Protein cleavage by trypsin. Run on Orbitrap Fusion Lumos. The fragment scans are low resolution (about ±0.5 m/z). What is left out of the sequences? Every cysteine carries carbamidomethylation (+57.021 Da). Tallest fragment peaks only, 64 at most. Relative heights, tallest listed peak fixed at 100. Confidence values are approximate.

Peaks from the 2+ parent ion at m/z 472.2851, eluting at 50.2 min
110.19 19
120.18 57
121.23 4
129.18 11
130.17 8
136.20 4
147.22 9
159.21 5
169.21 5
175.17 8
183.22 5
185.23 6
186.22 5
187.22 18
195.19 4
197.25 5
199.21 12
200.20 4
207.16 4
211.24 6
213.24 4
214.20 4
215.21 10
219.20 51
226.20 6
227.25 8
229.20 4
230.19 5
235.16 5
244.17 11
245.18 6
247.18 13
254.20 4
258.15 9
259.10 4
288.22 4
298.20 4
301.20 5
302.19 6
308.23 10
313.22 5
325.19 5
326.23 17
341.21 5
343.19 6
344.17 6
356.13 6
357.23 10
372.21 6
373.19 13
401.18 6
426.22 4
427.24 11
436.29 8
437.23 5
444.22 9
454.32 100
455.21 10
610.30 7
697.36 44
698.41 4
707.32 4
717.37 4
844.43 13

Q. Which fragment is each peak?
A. y1 (147.22) | y3 (357.23) | y4 (454.32) | y6 (610.30) | y7 (697.36) | y8 (844.43) | b2 (247.18) | y1-H2O (129.18) | b2-H2O (229.20) | b4-H2O (373.19) | a2 (219.20) | imm. F (120.18) | y4 iso1 (455.21) | y7 iso1 (698.41)

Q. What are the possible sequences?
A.
#1 VFSGVPPIK (confidence 0.95)